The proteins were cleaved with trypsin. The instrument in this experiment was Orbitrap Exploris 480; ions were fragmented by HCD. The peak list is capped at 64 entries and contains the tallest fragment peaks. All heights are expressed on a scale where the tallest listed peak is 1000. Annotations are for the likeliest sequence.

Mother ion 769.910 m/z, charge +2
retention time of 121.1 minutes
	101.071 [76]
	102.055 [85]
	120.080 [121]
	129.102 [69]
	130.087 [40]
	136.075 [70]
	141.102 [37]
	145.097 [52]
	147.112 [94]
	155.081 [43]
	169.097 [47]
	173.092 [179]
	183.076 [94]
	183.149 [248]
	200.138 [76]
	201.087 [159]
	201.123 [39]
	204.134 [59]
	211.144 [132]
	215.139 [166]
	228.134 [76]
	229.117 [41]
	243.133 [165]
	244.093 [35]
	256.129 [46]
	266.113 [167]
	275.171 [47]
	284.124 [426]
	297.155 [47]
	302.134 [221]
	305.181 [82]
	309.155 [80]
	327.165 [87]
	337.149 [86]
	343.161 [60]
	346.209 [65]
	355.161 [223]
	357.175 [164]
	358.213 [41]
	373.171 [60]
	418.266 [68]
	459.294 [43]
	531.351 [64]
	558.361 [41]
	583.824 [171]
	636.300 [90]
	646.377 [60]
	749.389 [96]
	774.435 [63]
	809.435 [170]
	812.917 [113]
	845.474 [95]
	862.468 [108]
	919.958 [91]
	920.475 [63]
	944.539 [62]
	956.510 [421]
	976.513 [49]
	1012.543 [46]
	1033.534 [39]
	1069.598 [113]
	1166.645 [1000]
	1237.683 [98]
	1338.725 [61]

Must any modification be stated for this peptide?
The answer is no.

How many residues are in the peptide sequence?
The peptide has 14 residues.

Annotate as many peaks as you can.
147.112: y1, 204.134: y2, 305.181: y3, 418.266: y4, 531.351: y5, 646.377: y6, 809.435: y7, 956.510: y8, 1069.598: y9, 1166.645: y10, 583.824: y10^2, 1237.683: y11, 1338.725: y12, 201.087: b2, 302.134: b3, 373.171: b4, 129.102: y1-H2O, 130.087: y1-NH3, 183.076: b2-H2O, 284.124: b3-H2O, 355.161: b4-H2O, 102.055: a1, 173.092: a2, 141.102: int. AP-CO, 169.097: int. AP, 183.149: int. PI-CO, 201.123: int. DI-CO, 211.144: int. PI, 215.139: int. LT, 229.117: int. DI, 358.213: int. PIF, 636.300: int. PIFYD, 749.389: int. PIFYDI, 120.080: imm. F, 136.075: imm. Y

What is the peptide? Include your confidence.
EATAPIFYDILTGK (confidence 0.99)

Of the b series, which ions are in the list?
b2, b3 and b4.

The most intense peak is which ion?
The peak at m/z 1166.645 comes from y10, that is, the last 10 residues (PIFYDILTGK), charge 1+.

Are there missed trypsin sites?
Missed sites: 0.

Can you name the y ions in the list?
y1, y2, y3, y4, y5, y6, y7, y8, y9, y10, y11 and y12.